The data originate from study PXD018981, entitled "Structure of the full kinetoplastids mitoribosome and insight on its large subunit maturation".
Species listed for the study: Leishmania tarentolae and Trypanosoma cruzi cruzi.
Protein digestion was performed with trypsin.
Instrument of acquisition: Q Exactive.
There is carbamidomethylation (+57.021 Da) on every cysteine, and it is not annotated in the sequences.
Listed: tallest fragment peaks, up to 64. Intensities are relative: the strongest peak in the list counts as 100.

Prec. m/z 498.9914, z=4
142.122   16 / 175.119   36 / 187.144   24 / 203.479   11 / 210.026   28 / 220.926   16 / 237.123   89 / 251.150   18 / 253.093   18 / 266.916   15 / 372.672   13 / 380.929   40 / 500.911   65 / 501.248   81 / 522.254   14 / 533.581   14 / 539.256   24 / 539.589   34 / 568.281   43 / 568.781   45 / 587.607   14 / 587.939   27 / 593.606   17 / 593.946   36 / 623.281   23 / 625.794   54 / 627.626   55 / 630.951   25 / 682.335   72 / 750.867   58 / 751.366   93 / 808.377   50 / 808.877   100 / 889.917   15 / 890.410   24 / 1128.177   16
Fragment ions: {"175.12": "y1 +R", "623.28": "y4 +WMM", "568.28": "y8^2", "625.79": "y9^2 +D", "682.34": "y10^2 +L", "750.87": "y11^2 +H", "500.91": "y11^3", "808.38": "y12^2 +D", "539.26": "y12^3", "889.92": "y13^2 +Y", "593.61": "y13^3", "187.14": "a2", "501.25": "y11^3 iso1", "539.59": "y12^3 iso1", "568.78": "y8^2 iso1", "593.95": "y13^3 iso1", "751.37": "y11^2 iso1"}
Peptide call: LTYDHLDQLRDWMMR (near certain, 99%)
Modifications: none
Elemental formula: C87H133N25O25S2
Precursor mass error: +1.0 ppm
Bonds covered: 8 of 14